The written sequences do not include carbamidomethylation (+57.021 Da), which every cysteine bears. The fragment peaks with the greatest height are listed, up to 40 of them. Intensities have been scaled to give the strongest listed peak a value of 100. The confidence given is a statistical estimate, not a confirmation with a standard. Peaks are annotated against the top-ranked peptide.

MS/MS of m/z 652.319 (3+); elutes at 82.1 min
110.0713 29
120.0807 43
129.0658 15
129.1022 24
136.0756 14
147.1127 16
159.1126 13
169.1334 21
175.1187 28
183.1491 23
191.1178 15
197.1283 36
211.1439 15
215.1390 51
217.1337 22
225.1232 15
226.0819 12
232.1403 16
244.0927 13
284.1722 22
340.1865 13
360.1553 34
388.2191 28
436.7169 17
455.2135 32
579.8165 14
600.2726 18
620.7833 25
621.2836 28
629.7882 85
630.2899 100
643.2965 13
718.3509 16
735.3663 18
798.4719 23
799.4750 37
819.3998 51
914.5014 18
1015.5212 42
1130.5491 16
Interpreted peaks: 147.1127: y1 +K, 284.1722: y2 +H, 718.3509: y6, 819.3998: y7 +T, 1015.5212: y9 +PV, 1130.5491: y10 +D, 735.3663: y13^2 +PLE, 129.1022: y1-H2O, 225.1232: b2-H2O, 215.1390: a2, 340.1865: int. PLE, 455.2135: int. PLED, 110.0713: imm H, 136.0756: imm Y
Rank 1: EIENPLEDPVTGDYVHK
Certainty: near certain
Modified residues: none
Molecular formula: C86H131N21O31
Share of listed intensity explained: 33%
Backbone bonds with an ion: 7 of 16
Protein match: V-type proton ATPase 116 kDa subunit a 1 (ATP6V0A1, Q29466)
Organism: Bos taurus
Order taken from the database: E1-N4, P5-E7, P9-V10, G12-V15

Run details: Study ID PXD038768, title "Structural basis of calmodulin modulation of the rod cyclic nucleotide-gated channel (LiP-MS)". The origin of the sample is Bos taurus. Sample details: material: rod outer segment membranes. Peptides were produced with trypsin as the protease. The fragmentation method was HCD, and the measurements were made on Orbitrap Exploris 480.